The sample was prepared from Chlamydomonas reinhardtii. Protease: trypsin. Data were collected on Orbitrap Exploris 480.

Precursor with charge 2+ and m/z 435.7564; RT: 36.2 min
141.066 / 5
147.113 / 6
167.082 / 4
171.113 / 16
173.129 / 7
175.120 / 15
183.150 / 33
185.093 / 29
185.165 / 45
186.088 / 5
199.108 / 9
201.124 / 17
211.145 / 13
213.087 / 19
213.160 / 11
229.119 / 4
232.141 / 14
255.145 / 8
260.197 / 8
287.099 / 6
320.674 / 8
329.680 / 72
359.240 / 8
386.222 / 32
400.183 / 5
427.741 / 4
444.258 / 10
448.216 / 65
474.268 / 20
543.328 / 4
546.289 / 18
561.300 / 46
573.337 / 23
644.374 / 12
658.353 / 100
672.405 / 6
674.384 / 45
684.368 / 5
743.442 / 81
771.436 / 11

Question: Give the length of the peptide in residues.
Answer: Peptide length = 8 residues.

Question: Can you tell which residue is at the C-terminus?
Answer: It is arginine (R).

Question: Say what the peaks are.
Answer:
ion	m/z
int(LS-CO)	173.129
y1+	175.120
int(PL-CO)	183.150
a2+	185.165
int(LS)	201.124
int(PL)	211.145
b2+	213.160
y2+	232.141
y6-H2O++	320.674
y6++	329.680
y4+	448.216
y5+	561.300
y6+	658.353

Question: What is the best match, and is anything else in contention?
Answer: LVPLSEGR, 95%
Another precursor seems to contribute: TPTVDALR [z=2] - b2+ 199.108, y3+ 359.240, y4+ 474.268, y5+ 573.337, y6+ 674.384, y7+ 771.436